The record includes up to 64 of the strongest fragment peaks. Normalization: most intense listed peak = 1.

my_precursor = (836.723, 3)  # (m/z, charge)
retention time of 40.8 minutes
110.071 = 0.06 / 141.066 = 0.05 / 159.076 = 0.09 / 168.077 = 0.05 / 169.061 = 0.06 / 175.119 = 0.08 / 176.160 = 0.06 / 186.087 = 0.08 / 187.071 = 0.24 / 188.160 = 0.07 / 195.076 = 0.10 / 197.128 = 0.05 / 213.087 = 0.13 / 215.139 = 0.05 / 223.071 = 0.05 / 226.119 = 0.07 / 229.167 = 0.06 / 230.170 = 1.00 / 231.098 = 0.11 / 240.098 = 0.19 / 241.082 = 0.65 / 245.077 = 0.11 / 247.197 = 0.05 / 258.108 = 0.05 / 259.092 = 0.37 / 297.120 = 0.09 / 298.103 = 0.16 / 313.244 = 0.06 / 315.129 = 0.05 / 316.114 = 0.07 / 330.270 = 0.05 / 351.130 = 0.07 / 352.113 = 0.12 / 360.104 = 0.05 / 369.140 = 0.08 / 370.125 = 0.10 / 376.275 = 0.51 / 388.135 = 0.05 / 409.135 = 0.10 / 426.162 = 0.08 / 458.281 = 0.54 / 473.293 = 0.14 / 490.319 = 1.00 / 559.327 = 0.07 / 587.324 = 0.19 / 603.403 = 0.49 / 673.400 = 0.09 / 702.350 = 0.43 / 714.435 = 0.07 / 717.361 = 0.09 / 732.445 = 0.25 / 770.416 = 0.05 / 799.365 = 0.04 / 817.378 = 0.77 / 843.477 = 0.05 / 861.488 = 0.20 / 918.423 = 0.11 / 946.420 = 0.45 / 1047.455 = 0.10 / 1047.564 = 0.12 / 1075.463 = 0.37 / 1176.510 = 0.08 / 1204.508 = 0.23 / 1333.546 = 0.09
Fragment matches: 159.076 -> GE-CO internal; 169.061 -> GE-H2O internal; 186.087 -> QG internal; 187.071 -> GE internal; 230.170 -> intact tag; 231.098 -> EE-CO internal; 240.098 -> EQ-H2O internal; 241.082 -> EE-H2O internal; 245.077 -> ED internal; 258.108 -> EQ internal; 259.092 -> EE internal; 297.120 -> EQG-H2O internal; 298.103 -> GEE-H2O internal; 315.129 -> EQG internal; 316.114 -> GEE internal; 360.104 -> EDD internal; 370.125 -> EEE-H2O internal; 376.275 -> y1+; 388.135 -> EEE internal; 458.281 -> b1+; 473.293 -> y2-NH3+; 490.319 -> y2+; 559.327 -> a2+; 587.324 -> b2+; 603.403 -> y3+; 702.350 -> b3+; 714.435 -> y4-H2O+; 732.445 -> y4+; 799.365 -> b4-H2O+; 817.378 -> b4+; 843.477 -> y5-H2O+; 861.488 -> y5+; 918.423 -> a5+; 946.420 -> b5+; 1075.463 -> b6+; 1176.510 -> a7+; 1204.508 -> b7+; 1333.546 -> b8+
Candidates, best first:
- [TMT6plex]-K[Succinyl]EDDEEEEQGEEEINK[TMT6plex] - 90%
PTMs: a TMT 6/10/11-plex tag on the N-terminus, succinylation on K1 and a TMT 6/10/11-plex tag on K16 | Intensity explained: 83% | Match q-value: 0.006 | Measured neutral mass: 2507.147 Da | Residues the ladder does not order: Q9-E11

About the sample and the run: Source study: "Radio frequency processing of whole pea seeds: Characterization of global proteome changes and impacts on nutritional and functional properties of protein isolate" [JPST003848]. Sample from Lathyrus oleraceus subsp. oleraceus. The sample: material: seed protein isolate. Enzymatic digestion was performed using trypsin. The instrument in this experiment was Q Exactive; ions were fragmented by HCD.